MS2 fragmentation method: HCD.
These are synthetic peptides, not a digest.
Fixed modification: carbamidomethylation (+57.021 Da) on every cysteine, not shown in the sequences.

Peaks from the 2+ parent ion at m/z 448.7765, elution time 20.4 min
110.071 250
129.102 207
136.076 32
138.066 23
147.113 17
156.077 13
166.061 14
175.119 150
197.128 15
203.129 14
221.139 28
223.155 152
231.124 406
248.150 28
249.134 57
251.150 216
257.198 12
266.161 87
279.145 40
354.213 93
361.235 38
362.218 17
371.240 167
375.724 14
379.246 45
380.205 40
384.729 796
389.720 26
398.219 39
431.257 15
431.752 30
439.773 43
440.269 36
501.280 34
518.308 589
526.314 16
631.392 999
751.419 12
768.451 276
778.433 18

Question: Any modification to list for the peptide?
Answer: No, there is none to report.

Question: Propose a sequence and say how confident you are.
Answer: {"KHLFPVR": 0.99}

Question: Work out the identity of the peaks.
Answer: 110.07 (immonium H), 175.12 (y1), 197.13 (internal PV), 223.16 (internal HL-CO), 248.15 (b2-H2O), 249.13 (b2-NH3), 251.15 (internal HL), 266.16 (b2), 354.21 (y3-NH3), 361.24 (b3-H2O), 362.22 (b3-NH3), 371.24 (y3), 379.25 (b3), 384.73 (y6++), 398.22 (internal HLF), 439.77 (precursor-H2O++), 501.28 (y4-NH3), 518.31 (y4), 526.31 (b4), 631.39 (y5), 751.42 (y6-NH3), 768.45 (y6)

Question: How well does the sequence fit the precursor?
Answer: Calculation gives m/z 448.7769, hence an error of -0.8 ppm.

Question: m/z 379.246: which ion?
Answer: Identity of m/z 379.246: b3 - the first 3 residues (KHL), charge 1+.